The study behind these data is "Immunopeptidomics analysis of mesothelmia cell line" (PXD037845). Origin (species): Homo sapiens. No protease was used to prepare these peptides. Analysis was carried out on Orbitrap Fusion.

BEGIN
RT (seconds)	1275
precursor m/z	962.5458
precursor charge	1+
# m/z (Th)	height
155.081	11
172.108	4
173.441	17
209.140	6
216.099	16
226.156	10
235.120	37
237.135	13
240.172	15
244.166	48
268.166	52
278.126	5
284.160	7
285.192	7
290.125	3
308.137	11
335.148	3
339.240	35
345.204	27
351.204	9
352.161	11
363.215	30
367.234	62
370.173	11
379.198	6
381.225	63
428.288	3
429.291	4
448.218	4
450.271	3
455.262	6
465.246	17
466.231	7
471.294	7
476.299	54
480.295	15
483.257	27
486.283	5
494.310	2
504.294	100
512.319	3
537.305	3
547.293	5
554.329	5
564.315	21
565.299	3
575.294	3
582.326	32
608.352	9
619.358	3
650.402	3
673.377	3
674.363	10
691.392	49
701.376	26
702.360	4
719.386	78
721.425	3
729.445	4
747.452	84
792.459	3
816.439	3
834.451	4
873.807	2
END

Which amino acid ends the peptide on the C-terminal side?
Lysine, written K.

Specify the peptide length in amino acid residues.
The peptide is 9 residues long.

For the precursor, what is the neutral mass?
Neutral mass = 1 × (m/z − 1.00728) = 961.539 Da.

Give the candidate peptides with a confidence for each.
SQPGLVHPK (confident)

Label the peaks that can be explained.
155.081 int PG, 209.140 int VH-28, 216.099 b2, 226.156 y2-18, 235.120 int HP, 237.135 int VH, 244.166 y2, 268.166 int PGL, 352.161 b4-18, 363.215 y3-18, 367.234 int PGLV, 370.173 b4, 381.225 y3, 455.262 a5, 465.246 b5-18, 466.231 b5-17, 480.295 y4, 483.257 b5, 504.294 int PGLVH, 554.329 a6, 564.315 b6-18, 565.299 b6-17, 582.326 b6, 650.402 y6, 691.392 a7, 701.376 b7-18, 702.360 b7-17, 719.386 b7, 747.452 y7, 816.439 b8

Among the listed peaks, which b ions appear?
b2, b4, b5, b6, b7 and b8.

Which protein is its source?
Delta(24)-sterol reductase (DHCR24, Q15392), residues 419 to 427.

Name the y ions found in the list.
y2, y3, y4, y6 and y7.